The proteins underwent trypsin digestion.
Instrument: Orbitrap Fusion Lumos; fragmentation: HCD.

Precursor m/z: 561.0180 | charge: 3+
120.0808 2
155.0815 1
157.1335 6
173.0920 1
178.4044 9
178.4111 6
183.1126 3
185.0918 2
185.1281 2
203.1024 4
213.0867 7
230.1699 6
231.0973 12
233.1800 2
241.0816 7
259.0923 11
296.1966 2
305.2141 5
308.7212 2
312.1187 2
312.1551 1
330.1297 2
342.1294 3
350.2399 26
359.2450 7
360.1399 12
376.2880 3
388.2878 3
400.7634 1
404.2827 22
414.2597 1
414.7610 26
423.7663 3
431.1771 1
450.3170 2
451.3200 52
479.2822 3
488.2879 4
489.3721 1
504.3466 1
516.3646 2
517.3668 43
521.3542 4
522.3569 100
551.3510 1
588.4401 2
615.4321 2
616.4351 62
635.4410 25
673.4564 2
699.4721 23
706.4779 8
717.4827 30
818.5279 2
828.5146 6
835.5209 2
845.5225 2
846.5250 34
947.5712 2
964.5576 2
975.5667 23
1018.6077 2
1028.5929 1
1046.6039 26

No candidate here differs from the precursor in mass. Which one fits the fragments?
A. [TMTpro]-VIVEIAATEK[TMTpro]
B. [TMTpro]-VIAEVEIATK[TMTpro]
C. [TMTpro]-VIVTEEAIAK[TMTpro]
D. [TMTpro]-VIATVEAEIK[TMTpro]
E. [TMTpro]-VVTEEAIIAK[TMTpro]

Answer: C
Ion types: b and y; matched: 4 for A, 3 for B, 13 for C, 3 for D and 5 for E.

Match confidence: high
Annotated peaks: 451.3200 = y1; 522.3569 = y2; 635.4410 = y3; 706.4779 = y4; 835.5209 = y5; 964.5576 = y6; 404.2827 = b1; 517.3668 = b2; 616.4351 = b3; 717.4827 = b4; 846.5250 = b5; 975.5667 = b6; 1046.6039 = b7; 504.3466 = y2-H2O; 699.4721 = b4-H2O; 828.5146 = b5-H2O; 1028.5929 = b7-H2O; 376.2880 = a1; 489.3721 = a2; 588.4401 = a3; 818.5279 = a5; 947.5712 = a6; 1018.6077 = a7; 157.1335 = int AI-CO; 185.1281 = int AI; 203.1024 = int TE-CO; 213.0867 = int TE-H2O; 231.0973 = int TE; 241.0816 = int EE-H2O; 259.0923 = int EE; 312.1187 = int EEA-H2O; 330.1297 = int EEA; 342.1294 = int TEE-H2O; 360.1399 = int TEE; 431.1771 = int TEEA; 305.2141 = whole tag